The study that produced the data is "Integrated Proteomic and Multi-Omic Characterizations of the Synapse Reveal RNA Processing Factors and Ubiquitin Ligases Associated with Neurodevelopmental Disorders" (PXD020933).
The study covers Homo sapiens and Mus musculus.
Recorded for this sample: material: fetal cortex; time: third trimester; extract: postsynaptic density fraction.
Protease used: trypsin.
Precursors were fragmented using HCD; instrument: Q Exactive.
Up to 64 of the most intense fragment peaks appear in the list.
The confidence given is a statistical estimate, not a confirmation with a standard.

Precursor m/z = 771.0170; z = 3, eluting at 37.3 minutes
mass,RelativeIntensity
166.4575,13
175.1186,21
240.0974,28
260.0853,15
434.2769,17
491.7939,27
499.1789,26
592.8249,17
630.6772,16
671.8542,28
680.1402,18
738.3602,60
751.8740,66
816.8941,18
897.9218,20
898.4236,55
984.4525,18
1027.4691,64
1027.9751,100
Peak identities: y(1) (175.12) | y(8)^2 (434.28) | y(9)^2 (491.79) | y(11)^2 (592.82) | y(13)^2 (671.85) | y(14)^2 (751.87) | y(16)^2 (897.92) | y(19)^2 (1027.47) | b(2)-18 (240.10) | b(5)-18 (499.18) | SGD internal (260.09) | y(19)^2 isotope (1027.98)
Candidate: EQSGDYEC[Carbamidomethyl]SASN[Deamidated]DVAAPVVRR (0.90)
Formula: C93H147N29O38S | Monoisotopic mass: 2310.0183 Da | Precursor mass error: +4.7 ppm | Bond coverage: 8 of 20 | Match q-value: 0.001 | From protein: Neurotrimin (NTM, Q9P121) | Species: Homo sapiens